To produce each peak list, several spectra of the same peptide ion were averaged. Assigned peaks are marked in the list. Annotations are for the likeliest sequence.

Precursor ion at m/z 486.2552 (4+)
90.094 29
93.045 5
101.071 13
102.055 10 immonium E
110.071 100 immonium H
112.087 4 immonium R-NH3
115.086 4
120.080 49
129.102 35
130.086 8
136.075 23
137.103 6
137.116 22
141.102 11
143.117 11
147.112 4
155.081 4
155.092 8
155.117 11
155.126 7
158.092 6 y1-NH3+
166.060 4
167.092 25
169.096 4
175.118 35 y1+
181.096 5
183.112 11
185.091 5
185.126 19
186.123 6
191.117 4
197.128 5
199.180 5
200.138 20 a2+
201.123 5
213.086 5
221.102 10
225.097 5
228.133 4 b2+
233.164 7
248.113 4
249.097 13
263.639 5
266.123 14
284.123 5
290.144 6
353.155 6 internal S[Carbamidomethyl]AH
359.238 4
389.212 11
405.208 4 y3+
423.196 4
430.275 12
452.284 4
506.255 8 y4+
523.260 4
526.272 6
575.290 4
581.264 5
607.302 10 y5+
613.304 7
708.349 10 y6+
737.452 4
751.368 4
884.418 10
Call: NIGIS[Carbamidomethyl]AHIDAGKTTTTER
Estimated probability: 0.90
Runners-up: none
Mods: carbamidomethylation on S5; Elemental formula: C80H136N26O30; Share of listed intensity explained: 30%; Bond coverage: 6 of 17; Taxon: Escherichia coli

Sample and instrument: This sample is of Escherichia coli origin. Method used for fragmentation: HCD.